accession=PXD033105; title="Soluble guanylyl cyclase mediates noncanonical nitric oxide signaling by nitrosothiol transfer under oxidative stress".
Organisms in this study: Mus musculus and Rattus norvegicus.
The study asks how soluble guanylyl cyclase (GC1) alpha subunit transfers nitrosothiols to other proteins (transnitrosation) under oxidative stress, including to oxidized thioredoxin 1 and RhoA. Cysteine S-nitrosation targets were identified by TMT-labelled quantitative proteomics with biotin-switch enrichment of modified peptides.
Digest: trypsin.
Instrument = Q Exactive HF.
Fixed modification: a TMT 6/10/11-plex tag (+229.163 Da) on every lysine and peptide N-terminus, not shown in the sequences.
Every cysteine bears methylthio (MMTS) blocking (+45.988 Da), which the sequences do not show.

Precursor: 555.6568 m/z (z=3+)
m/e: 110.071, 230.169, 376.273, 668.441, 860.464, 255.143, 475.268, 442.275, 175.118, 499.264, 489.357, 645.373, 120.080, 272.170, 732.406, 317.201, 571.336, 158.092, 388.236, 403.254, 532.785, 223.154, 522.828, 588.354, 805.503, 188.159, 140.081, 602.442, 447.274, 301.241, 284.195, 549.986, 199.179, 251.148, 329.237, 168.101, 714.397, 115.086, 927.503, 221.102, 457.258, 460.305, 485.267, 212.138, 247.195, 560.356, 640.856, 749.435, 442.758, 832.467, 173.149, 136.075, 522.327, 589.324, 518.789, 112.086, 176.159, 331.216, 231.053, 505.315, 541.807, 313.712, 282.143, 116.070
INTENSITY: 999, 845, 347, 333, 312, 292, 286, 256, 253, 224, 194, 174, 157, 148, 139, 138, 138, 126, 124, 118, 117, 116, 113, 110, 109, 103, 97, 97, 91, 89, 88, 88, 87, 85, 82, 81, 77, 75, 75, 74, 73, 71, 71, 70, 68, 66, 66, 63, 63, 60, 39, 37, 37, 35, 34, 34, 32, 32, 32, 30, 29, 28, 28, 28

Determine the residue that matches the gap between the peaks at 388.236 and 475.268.
The difference is 87.032, which corresponds to serine (S), residue mass 87.032.

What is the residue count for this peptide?
Its length is 14 residues.

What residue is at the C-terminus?
Arginine (R).

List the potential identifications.
#1 SASLGSQHLLGLPR (0.99)

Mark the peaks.
| m/z | ion |
|---|---|
| 110.07 | imm(H) |
| 112.09 | imm(R-NH3) |
| 158.09 | y1-NH3 |
| 175.12 | y1 |
| 223.15 | HL-CO internal |
| 230.17 | cleaved tag |
| 251.15 | HL internal |
| 255.14 | y2-NH3 |
| 272.17 | y2 |
| 284.20 | LLG internal |
| 317.20 | b1 |
| 388.24 | b2 |
| 403.25 | y7++ |
| 442.28 | y4 |
| 447.27 | a3 |
| 457.26 | b3-H2O |
| 475.27 | b3 |
| 499.26 | b8++ |
| 549.99 | p-NH3+++ |
| 560.36 | a4 |
| 588.35 | b4 |
| 640.86 | b11++ |
| 645.37 | b5 |
| 668.44 | y6 |
| 714.40 | b6-H2O |
| 732.41 | b6 |
| 805.50 | y7 |
| 832.47 | a7 |
| 860.46 | b7 |

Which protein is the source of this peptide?
Netrin receptor UNC5B (Unc5b, Q8K1S3, Mus musculus), residues 526 to 539; it is shared, with other genes numbering 1.

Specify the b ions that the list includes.
b1, b2, b3, b4, b5, b6, b7, b8 and b11.

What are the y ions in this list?
y1, y2, y4, y6 and y7.

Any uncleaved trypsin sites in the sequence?
The peptide contains none.